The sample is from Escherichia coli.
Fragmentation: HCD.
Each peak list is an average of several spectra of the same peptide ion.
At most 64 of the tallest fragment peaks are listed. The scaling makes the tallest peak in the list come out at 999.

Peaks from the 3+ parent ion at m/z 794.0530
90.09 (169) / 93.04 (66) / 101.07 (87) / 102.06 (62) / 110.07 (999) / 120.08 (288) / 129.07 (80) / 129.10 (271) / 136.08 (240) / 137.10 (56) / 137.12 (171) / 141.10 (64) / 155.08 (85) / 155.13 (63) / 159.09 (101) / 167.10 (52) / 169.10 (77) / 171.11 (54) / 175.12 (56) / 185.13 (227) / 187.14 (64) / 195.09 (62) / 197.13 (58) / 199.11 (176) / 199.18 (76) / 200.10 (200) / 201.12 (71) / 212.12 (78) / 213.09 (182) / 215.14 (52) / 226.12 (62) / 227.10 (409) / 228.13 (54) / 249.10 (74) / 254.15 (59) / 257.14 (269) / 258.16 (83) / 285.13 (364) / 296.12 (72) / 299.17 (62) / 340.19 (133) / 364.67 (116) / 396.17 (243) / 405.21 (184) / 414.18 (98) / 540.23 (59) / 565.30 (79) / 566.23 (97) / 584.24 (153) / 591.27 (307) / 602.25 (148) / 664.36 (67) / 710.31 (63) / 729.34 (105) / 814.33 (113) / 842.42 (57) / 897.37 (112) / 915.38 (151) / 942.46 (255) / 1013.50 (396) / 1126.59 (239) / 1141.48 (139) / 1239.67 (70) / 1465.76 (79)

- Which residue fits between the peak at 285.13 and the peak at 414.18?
  The residue mass of glutamate (E) is 129.04, which matches the gap of 129.05.

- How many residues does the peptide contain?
  21 residues long.

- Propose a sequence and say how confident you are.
  - HFESTPDTPEIIATIHGEGYR(+10.01) 99%

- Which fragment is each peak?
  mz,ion
102.06,E immonium
110.07,H immonium
120.08,F immonium
136.08,Y immonium
171.11,int. TP-CO
185.13,y1
187.14,int. TI-CO
195.09,int. HG
197.13,int. TI-H2O
199.11,int. TP
213.09,int. PD
215.14,int. TI
227.10,int. PE
257.14,a2
285.13,b2
340.19,int. PEI
364.67,y6++
396.17,b3-H2O
405.21,y3
414.18,b3
540.23,int. PDTPE
584.24,b5-H2O
591.27,y5
602.25,b5
814.33,b7
897.37,b8-H2O
915.38,b8
942.46,y8
1013.50,y9
1126.59,y10
1141.48,b10
1239.67,y11
1465.76,y13

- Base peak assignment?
  The ion H immonium accounts for m/z 110.07: the immonium ion of histidine.

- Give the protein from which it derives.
  Aerobic respiration control protein ArcA (arcA, P0A9Q1), residues 211 to 231.